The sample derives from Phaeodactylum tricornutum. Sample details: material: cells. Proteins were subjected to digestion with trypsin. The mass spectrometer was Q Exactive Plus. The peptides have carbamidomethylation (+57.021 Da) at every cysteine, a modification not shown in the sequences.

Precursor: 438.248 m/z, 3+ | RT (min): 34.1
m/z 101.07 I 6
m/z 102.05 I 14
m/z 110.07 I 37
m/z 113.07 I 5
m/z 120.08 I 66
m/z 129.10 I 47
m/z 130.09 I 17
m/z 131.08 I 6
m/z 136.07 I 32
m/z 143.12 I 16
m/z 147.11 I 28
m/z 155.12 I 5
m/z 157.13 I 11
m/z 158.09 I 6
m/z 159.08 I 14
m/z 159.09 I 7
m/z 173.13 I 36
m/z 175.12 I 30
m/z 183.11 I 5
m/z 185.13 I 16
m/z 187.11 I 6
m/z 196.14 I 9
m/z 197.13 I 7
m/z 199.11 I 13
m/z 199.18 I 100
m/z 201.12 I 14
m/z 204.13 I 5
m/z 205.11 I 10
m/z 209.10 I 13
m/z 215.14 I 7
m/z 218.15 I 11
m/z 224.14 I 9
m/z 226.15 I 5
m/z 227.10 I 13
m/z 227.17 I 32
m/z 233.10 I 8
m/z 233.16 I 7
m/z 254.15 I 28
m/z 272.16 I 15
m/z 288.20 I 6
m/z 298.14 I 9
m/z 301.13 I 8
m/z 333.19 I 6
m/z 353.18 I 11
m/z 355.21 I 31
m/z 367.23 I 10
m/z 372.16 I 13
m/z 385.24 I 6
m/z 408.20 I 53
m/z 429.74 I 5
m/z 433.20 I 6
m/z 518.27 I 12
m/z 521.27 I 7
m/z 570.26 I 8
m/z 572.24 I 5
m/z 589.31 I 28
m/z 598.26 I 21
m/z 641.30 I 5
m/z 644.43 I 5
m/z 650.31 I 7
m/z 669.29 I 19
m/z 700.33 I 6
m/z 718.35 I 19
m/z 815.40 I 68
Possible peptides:
- LLASIPEAYHAK | high
Formula: C61H97N15O17 | Theoretical neutral mass: 1311.7187 Da | Protein match: Phospholipid/glycerol acyltransferase domain-containing protein (PHATRDRAFT_50031, B7GCP3)
Ion assignments:
m/z 147.11: y1
m/z 218.15: y2
m/z 355.21: y3
m/z 518.27: y4
m/z 589.31: y5
m/z 718.35: y6
m/z 815.40: y7
m/z 408.20: y7(2+)
m/z 227.17: b2
m/z 385.24: b4
m/z 129.10: y1-H2O
m/z 130.09: y1-NH3
m/z 201.12: y2-NH3
m/z 700.33: y6-H2O
m/z 367.23: b4-H2O
m/z 199.18: a2
m/z 131.08: int. AS-CO
m/z 157.13: int. LA-CO
m/z 159.08: int. AS
m/z 185.13: int. LA
m/z 199.11: int. PE-CO
m/z 209.10: int. HA
m/z 227.10: int. PE
m/z 254.15: int. LAS-H2O
m/z 272.16: int. LAS
m/z 298.14: int. PEA
m/z 301.13: int. YH
m/z 372.16: int. AYH
m/z 598.26: int. PEAYH
m/z 669.29: int. PEAYHA
m/z 102.05: immonium E
m/z 110.07: immonium H
m/z 136.07: immonium Y